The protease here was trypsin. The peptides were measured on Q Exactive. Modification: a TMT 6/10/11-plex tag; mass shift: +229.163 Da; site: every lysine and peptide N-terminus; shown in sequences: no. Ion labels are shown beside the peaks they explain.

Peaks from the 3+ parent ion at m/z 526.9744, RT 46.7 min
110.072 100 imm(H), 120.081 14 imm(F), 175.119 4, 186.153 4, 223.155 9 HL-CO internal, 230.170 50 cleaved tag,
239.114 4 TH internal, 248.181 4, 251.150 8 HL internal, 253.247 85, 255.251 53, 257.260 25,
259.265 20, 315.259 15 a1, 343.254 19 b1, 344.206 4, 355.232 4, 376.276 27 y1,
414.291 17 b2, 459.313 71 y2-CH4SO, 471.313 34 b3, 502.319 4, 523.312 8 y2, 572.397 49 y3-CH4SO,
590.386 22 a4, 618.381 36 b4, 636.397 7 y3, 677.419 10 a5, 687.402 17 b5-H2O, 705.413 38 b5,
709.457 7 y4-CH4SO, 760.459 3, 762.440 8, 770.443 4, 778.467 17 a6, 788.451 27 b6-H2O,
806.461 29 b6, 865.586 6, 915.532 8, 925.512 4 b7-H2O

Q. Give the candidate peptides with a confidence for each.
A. IAGFSTHLM[Oxidation]K (prob. 99%)

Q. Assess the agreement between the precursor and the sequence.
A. The deviation from the calculated m/z of 526.9741 is +0.5 ppm.

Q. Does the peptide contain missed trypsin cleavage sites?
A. Count: 0.

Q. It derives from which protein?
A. 40S ribosomal protein S17 (KIW84_010967, A0A9D4YMK1, Pisum sativum), residues 50 to 59 (not unique: other genes encoding it, 4).

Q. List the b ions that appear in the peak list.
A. b1, b2, b3, b4, b5 and b6.